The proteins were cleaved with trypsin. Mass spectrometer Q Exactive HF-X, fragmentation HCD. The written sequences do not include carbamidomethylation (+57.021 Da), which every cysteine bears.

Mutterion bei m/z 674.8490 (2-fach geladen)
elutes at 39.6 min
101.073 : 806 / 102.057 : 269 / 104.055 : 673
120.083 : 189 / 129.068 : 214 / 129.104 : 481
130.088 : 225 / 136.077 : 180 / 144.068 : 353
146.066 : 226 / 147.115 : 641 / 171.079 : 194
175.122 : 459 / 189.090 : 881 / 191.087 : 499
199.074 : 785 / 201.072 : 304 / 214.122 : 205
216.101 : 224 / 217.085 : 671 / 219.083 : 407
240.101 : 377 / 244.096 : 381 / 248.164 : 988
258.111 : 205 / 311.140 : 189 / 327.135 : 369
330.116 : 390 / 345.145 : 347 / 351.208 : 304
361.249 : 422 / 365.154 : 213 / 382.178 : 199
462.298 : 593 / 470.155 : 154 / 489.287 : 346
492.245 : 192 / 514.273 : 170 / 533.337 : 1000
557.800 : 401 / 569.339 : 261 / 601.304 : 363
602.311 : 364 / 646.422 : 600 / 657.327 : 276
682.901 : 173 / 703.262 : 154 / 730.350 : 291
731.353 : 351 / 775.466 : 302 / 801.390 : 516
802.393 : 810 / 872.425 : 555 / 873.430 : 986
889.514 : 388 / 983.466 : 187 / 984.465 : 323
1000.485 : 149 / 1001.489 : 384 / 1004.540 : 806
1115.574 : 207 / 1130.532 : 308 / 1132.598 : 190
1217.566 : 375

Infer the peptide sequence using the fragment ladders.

A neutral mass of 1347.683 Da follows from the precursor at m/z 674.8490 with charge 2+.

y series (read from the C-terminus; start 19.018, water plus a proton):
y1 147.115: +128.097 = K
y2 248.164: +101.049 = T
y3 361.249: +113.085 = L/I
y4 462.298: +101.049 = T
y5 533.337: +71.039 = A
y6 646.422: +113.085 = L/I
y7 775.466: +129.044 = E
y8 889.514: +114.048 = N
y9 1004.540: +115.026 = D
y10 1132.598: +128.058 = Q
Intact peptide (MH+) less the final y ion: 216.09 = maybe D + T, or E + S; order not shown

b series, reading in from the N-terminus, initial value a proton (1.007):
b2 217.085: +216.078 = maybe D + T, or E + S; order not shown
b3 345.145: +128.060 = Q
b? 703.262: +358.117 = an unassigned stretch

From these steps alone: [216.078 Da]QDNELATLTK. Leu and Ile weigh the same, so both are written L.

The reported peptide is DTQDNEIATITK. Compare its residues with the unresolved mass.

Gap 216.078 -> DT (216.075)
Peptide mass: 1347.652 Da (calculated).

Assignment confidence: 90%
Interpreted peaks: y5+ = 533.337 | y2+ = 248.164 | a2+ = 189.090 | y9+ = 1004.540 | imm(Q) = 101.073 | b2-H2O+ = 199.074 | b2+ = 217.085 | y1+ = 147.115 | y6+ = 646.422 | y4+ = 462.298 | y1-H2O+ = 129.104 | y3+ = 361.249 | y10-H2O++ = 557.800 | y8+ = 889.514 | b3-H2O+ = 327.135 | b3+ = 345.145 | y7+ = 775.466 | imm(E) = 102.057 | y1-NH3+ = 130.088 | y10-NH3+ = 1115.574 | y10+ = 1132.598 | b6+ = 703.262
Likely co-fragmented peptide: MSEQAAESYGFK, 2+, precursor 674.31. Ions: b2+ = 219.083 | y3+ = 351.208 | y4+ = 514.273 | y5+ = 601.304 | y6+ = 730.350 | y7+ = 801.390 | y8+ = 872.425 | y9+ = 1000.485